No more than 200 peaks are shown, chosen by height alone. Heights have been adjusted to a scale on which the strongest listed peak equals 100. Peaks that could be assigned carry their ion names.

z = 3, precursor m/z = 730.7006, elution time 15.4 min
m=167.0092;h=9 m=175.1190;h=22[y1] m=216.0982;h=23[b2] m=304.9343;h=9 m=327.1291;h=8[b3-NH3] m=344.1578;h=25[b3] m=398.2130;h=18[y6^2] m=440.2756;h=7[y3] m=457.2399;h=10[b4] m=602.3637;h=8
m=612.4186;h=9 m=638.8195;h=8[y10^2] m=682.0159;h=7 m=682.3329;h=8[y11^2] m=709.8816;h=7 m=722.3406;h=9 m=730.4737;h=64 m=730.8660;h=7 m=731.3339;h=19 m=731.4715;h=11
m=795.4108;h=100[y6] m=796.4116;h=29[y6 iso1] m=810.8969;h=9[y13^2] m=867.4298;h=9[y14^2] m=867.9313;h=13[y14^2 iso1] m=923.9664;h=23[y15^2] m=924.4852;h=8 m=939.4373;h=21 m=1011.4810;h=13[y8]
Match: TNQLIEQSHKTDPEEHKR (99%)
Modifications: none; Formula: C91H148N30O33; Precursor error: -1.2 ppm; Share of listed intensity explained: 63%; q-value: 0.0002; From protein: Nucleoprotein TPR/MLP1-2 domain-containing protein (DPMN_082895, A0A9D4BAK3); Protein positions: 721-738; Neutral mass: 2189.080 Da; Order not fixed by the main ion series: T1-N2, E6-Q7, H9-K10, T11-D12, P13-E15, H16-K17

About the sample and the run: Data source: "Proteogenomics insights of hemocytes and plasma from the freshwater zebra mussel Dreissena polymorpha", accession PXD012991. Biological source: Dreissena polymorpha. Proteins were subjected to digestion with trypsin. Acquired on Q Exactive.